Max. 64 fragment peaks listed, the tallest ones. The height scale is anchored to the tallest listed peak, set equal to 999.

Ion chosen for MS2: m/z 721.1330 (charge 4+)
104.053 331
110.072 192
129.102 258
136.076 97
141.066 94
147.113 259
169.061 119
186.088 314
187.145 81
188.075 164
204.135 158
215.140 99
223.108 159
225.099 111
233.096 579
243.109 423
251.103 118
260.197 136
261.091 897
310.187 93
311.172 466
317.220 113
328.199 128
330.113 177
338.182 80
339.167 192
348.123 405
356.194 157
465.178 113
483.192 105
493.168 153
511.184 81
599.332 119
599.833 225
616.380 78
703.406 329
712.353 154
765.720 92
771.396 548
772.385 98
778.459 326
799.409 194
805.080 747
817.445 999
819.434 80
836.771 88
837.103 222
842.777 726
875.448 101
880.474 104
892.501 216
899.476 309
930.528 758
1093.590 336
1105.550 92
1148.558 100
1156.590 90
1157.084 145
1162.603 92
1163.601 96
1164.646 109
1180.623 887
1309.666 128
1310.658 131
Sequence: ANGLITPFRPMSMEATSGKNPINHIGK
Conf.: 90%
Monoisotopic mass: 2880.4739 Da; Intensity explained: 60%; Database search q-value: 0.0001; Protein's organism: Methanococcus maripaludis; Precursor neutral mass: 2880.503 Da
Fragment ions: imm M 104.05, imm H 110.07, y1-H2O 129.10, y1 147.11, b2-NH3 169.06, b2 186.09, IT-CO internal 187.15, y2 204.14, IT internal 215.14, b3-H2O 225.10, ME-CO internal 233.10, b3 243.11, ME internal 261.09, y3 317.22, a4 328.20, SME-H2O internal 330.11, b4-H2O 338.18, b4-NH3 339.17, SME internal 348.12, b4 356.19, y21(3+) 771.40, y7 778.46, y22(3+) 805.08, y23(3+) 842.78, y24(3+) 880.47, y8 892.50, y25(3+) 899.48, y21(2+) 1156.59, y21(2+) 13C 1157.08, y11 1164.65, b11-H2O 1180.62

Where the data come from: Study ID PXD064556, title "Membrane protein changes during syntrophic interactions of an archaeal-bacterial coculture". Organisms in this study: Nitratidesulfovibrio vulgaris str. Hildenborough and Methanococcus maripaludis S2. The sample: treatment: monoculture; material: whole cells; medium: CCMA medium, anaerobic, 37 °C; time: stationary phase. Protease: trypsin. The instrument was Orbitrap Exploris 480, and the fragmentation method was HCD.